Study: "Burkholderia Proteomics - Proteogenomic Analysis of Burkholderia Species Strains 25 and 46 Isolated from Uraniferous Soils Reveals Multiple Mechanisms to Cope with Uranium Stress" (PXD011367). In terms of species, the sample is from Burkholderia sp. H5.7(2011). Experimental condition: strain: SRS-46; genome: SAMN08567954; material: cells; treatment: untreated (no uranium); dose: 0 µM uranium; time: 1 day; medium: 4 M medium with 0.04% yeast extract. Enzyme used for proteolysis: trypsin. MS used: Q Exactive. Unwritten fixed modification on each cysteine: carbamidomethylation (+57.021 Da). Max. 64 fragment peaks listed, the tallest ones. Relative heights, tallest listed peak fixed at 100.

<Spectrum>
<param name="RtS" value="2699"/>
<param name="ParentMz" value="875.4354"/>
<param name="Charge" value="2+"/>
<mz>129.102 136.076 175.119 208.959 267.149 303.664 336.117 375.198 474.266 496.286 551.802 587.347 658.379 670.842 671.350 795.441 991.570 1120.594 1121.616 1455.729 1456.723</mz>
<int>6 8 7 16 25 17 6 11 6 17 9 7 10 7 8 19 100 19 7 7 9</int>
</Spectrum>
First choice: FFDGYEPVHALVAER (confidence 0.99)
Calculated mass: 1748.8522 Da
Intensity explained: 83%
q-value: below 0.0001
Measured neutral mass: 1748.856 Da
Matched peaks:
m/z 175.119: y1+
m/z 375.198: y3+
m/z 474.266: y4+
m/z 587.347: y5+
m/z 658.379: y6+
m/z 795.441: y7+
m/z 991.570: y9+
m/z 496.286: y9++
m/z 1120.594: y10+
m/z 670.842: y12++
m/z 1455.729: y13+
m/z 551.802: y10-H2O++
m/z 267.149: a2+
m/z 336.117: int(DGY)
m/z 136.076: imm. Y
m/z 1456.723: y13+ M+1